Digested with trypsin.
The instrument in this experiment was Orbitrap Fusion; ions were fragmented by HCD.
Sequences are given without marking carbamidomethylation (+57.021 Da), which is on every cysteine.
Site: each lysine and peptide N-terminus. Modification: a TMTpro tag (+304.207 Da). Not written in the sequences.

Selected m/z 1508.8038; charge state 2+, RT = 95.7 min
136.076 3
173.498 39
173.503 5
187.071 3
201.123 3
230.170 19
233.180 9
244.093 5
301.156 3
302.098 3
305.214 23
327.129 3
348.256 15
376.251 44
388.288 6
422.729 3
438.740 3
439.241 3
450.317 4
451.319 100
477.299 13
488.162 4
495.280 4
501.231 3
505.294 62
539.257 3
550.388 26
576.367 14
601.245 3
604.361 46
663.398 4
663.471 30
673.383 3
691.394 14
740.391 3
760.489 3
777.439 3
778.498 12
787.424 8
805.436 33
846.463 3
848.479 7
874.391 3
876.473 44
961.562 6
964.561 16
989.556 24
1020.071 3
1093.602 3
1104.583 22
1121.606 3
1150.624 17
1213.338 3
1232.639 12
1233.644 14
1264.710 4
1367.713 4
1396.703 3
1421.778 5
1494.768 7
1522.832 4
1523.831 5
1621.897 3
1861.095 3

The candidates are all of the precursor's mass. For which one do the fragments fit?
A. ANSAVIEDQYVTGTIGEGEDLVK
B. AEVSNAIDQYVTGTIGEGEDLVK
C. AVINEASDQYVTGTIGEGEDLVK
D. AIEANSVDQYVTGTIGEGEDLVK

AEVSNAIDQYVTGTIGEGEDLVK, choice B.

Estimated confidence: confident
Marked peaks: 451.319 (y(1)), 550.388 (y(2)), 663.471 (y(3)), 778.498 (y(4)), 964.561 (y(6)), 1093.602 (y(7)), 1150.624 (y(8)), 1421.778 (y(11)), 1522.832 (y(12)), 1621.897 (y(13)), 376.251 (b(1)), 505.294 (b(2)), 604.361 (b(3)), 691.394 (b(4)), 805.436 (b(5)), 876.473 (b(6)), 989.556 (b(7)), 1104.583 (b(8)), 1232.639 (b(9)), 1494.768 (b(11)), 760.489 (y(4)-H2O), 673.383 (b(4)-H2O), 787.424 (b(5)-H2O), 348.256 (a(1)), 477.299 (a(2)), 576.367 (a(3)), 663.398 (a(4)), 777.439 (a(5)), 848.479 (a(6)), 961.562 (a(7)), 187.071 (int(GE)), 201.123 (int(VT)), 244.093 (int(DQ)), 302.098 (int(GED)), 136.076 (imm(Y)), 305.214 (tag ion), 1233.644 (b(9) isotope), 1523.831 (y(12) isotope)